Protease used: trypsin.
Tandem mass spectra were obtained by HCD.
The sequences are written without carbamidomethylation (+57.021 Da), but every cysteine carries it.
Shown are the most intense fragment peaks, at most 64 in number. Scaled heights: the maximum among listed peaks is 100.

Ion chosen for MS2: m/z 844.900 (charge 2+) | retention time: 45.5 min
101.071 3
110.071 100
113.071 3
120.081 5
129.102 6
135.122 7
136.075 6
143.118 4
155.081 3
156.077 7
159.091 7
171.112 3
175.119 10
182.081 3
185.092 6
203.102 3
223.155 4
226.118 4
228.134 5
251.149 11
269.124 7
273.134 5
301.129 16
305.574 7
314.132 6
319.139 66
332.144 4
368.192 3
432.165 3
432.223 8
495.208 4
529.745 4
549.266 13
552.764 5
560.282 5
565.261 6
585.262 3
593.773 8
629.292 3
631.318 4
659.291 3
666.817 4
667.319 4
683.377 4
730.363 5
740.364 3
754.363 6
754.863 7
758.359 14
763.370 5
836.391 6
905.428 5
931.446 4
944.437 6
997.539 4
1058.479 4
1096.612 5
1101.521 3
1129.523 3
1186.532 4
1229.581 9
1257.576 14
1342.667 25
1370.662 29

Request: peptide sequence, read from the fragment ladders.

Precursor (2+) at m/z 844.900: neutral mass 1687.785 Da.

y series, read from the C-terminus, starting from water plus a proton (19.018):
y1 182.081: +163.063 = Y
y2 319.139: +137.058 = H
y3 432.223: +113.084 = L/I
y(n) 560.282: +128.059 = possibly Q, or A + G (order not shown)
y(n) 631.318: +71.036 = A
y(n) 931.446: +300.128 = possibly H + Y, or N + W (order not shown)
From: last y ion; to: whole peptide (MH+); difference: 757.35 = a gap (residues unknown)

b ions, from the N-terminus, starting at a proton (1.007):
b(n) 432.165: +431.158 = a gap (residues unknown)
b(n) 659.291: +227.126 = possibly A + R, or L/I + N, or Q + V (order not shown)
b(n) 758.359: +99.068 = V
b(n) 944.437: +186.078 = W
b(n) 1058.479: +114.042 = N
b(n) 1129.523: +71.044 = A
b(n) 1186.532: +57.009 = G
b(n) 1257.576: +71.044 = A
b(n) 1370.662: +113.086 = L/I
The last b ion falls 300.12 short of MH+ minus water, which corresponds to possibly H + Y, or N + W (order not shown)

Result: {431.158}{227.126}VWNAGALHY, incomplete where a mass is shown. L = Leu or Ile.

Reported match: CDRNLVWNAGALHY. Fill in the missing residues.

Gap 431.158 -> C[+57.0215]DR (431.159)
Gap 227.126 -> NL (227.127)
Calculated mass 1687.789 Da; observed 1687.785 Da.

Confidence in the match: 99%
Fragment annotation: {"110.07": "Imm-H", "319.14": "y2", "1370.66": "b12", "1342.67": "a12", "301.13": "y2-H2O", "1257.58": "b11", "758.36": "b6", "251.15": "int LH", "1229.58": "a11", "432.22": "y3", "593.77": "b10++", "159.09": "Imm-W", "754.86": "b13++ isotope", "944.44": "b7", "836.39": "precursor-NH3++", "565.26": "b9++", "136.08": "Imm-Y", "754.36": "b13++", "560.28": "y5", "228.13": "int NL", "730.36": "a6", "1186.53": "b10", "1058.48": "b8", "931.45": "y8", "223.16": "int LH-CO", "631.32": "y6", "529.75": "b8++", "659.29": "b5", "585.26": "b10-NH3++", "629.29": "b11++", "1101.52": "a9", "1129.52": "b9", "432.17": "b3", "182.08": "y1"}